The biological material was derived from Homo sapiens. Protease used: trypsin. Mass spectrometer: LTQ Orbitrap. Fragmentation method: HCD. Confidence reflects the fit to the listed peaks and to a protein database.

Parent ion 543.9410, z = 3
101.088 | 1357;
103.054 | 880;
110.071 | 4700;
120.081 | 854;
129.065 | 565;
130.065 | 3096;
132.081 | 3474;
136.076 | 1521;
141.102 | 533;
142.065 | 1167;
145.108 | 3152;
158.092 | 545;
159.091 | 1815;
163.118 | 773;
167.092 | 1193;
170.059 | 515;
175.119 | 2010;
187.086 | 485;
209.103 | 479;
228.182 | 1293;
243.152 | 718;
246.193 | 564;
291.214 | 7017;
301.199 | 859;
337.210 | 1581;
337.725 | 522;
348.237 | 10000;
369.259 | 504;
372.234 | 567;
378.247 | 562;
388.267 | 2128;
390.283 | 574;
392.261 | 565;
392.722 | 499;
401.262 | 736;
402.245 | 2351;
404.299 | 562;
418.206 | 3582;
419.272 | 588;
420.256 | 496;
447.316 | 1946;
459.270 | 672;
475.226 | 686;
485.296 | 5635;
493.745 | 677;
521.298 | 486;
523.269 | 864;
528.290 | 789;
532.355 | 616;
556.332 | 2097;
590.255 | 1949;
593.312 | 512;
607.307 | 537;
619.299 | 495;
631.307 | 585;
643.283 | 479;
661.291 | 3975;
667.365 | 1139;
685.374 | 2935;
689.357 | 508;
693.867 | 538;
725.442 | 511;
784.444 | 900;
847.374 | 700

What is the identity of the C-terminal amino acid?
K, that is, lysine.

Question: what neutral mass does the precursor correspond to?
Multiplying (m/z − 1.00728) by 3 gives a neutral mass of 1628.801 Da.

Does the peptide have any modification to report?
Yes, it has an iTRAQ 4-plex tag on the N-terminus and an iTRAQ 4-plex tag on K13.

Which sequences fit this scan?
[iTRAQ4plex]-ASNGDAWVEAHGK[iTRAQ4plex] (very likely, 90%)

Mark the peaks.
ion	m/z
Imm-H	110.07
intact tag	145.11
Imm-W	159.09
int(AH)	209.10
y(3) 2+	243.15
y(1)	291.21
y(2)	348.24
y(6) 2+	392.72
y(3)	485.30
y(4)	556.33
y(10) 2+	607.31
b(6)-NH3	643.28
y(5)-H2O	667.37
y(5)	685.37
y(6)	784.44

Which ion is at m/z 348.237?
The annotation at m/z 348.237 is y(2), which stands for the last 2 residues (GK), charge 1+.

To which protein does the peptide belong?
Stress-70 protein, mitochondrial (HSPA9, P38646), residues 147 to 159.